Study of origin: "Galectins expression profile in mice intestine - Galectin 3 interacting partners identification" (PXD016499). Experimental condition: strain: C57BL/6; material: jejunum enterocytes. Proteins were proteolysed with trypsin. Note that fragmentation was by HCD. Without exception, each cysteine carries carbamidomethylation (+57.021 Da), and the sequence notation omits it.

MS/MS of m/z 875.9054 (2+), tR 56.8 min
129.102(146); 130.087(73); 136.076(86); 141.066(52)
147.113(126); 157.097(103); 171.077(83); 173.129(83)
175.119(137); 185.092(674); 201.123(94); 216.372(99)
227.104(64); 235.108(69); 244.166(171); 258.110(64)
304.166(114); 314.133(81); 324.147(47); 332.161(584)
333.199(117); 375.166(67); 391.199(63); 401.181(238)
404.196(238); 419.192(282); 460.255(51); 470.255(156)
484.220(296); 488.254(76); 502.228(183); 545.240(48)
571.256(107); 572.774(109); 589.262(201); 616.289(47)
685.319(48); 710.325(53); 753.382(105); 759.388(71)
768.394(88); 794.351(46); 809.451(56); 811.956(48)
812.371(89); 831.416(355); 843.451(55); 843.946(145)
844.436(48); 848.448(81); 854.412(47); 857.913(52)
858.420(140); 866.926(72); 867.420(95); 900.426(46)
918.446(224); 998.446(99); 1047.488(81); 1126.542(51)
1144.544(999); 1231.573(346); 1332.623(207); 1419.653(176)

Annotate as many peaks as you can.
147.113 is y1; 470.255 is y3; 831.416 is y6; 918.446 is y7; 1047.488 is y8; 1144.544 is y9; 572.774 is y9^2; 1231.573 is y10; 616.289 is y10^2; 1332.623 is y11; 1419.653 is y12; 710.325 is y12^2; 812.371 is y14^2; 185.092 is b2; 332.161 is b3; 419.192 is b4; 129.102 is y1-H2O; 130.087 is y1-NH3; 900.426 is y7-H2O; 1126.542 is y9-H2O; 401.181 is b4-H2O; 502.228 is b5-H2O; 589.262 is b6-H2O; 157.097 is a2; 304.166 is a3; 391.199 is a4; 227.104 is internal PE; 235.108 is internal FS; 314.133 is internal SPE; 324.147 is internal HW; 136.076 is immonium Y

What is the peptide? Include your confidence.
[+26.0157]-TGFSTSPESPYTHWK 85%

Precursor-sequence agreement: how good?
Using the theoretical m/z of 875.9072, one obtains an error of -2.1 ppm.